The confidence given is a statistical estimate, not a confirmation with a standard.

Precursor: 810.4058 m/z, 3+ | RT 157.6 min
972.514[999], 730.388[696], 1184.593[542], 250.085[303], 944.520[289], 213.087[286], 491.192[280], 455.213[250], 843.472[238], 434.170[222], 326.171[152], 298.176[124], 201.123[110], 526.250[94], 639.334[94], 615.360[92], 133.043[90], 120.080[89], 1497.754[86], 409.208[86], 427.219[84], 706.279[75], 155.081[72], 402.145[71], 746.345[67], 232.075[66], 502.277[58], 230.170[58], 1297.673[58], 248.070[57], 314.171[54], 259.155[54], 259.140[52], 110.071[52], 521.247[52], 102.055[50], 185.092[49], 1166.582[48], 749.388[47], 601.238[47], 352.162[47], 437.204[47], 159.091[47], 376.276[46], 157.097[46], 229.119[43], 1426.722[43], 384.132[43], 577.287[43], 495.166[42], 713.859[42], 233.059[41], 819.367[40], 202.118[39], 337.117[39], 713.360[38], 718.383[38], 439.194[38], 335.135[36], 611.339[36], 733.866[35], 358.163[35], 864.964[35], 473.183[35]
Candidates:
1. RFPTIDIEPDIEALLSQGPSC[Carbamidomethyl]A, probability 0.99
Modified residues: carbamidomethylation on C21
Calculated mass: 2428.1944 Da
Explained intensity: 84%
Bonds covered: 15 of 21
Protein match: Glutathione peroxidase (GPX1, A0ABI7ZUJ8)
Residues: 184-205
Species: Felis catus
Residues whose order the peaks leave open: R1-T4, P9-D10, S16-Q17, C21-A22
Matched peaks: 250.09 = y2 +C[Carbamidomethyl]A, 337.12 = y3 +S, 434.17 = y4 +P, 491.19 = y5 +G, 706.28 = y7 +SQ, 819.37 = y8 +L, 502.28 = b4, 615.36 = b5 +I, 730.39 = b6 +D, 843.47 = b7 +I, 972.51 = b8 +E, 1184.59 = b10 +PD, 1297.67 = b11 +I, 1426.72 = b12 +E, 713.86 = b12^2+, 1497.75 = b13 +A, 749.39 = b13^2+, 232.08 = y2-18, 473.18 = y5-18, 601.24 = y6-18, 713.36 = b6-17, 1166.58 = b10-18, 944.52 = a8, 155.08 = int. GP, 157.10 = int. PS-28, 185.09 = int. PS, 201.12 = int. LS, 213.09 = int. PD, 229.12 = int. ID, 248.07 = int. SC[Carbamidomethyl], 314.17 = int. IEA, 326.17 = int. PDI, 358.16 = int. DIE, 402.15 = int. GPSC[Carbamidomethyl], 427.22 = int. PTID, 455.21 = int. DIEP, 526.25 = int. PDIEA, 639.33 = int. PDIEAL, 102.06 = E immonium, 120.08 = F immonium, 133.04 = C(cam) immonium

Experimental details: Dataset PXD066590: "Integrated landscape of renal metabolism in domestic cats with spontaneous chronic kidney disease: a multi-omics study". Derived from Felis catus. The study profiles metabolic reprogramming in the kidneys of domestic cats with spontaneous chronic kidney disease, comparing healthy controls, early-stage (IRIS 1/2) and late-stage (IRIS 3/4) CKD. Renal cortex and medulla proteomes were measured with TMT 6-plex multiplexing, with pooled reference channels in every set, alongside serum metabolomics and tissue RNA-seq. The sample: material: kidney medulla. The enzyme used for digestion was trypsin. Which instrument? Orbitrap Fusion Lumos.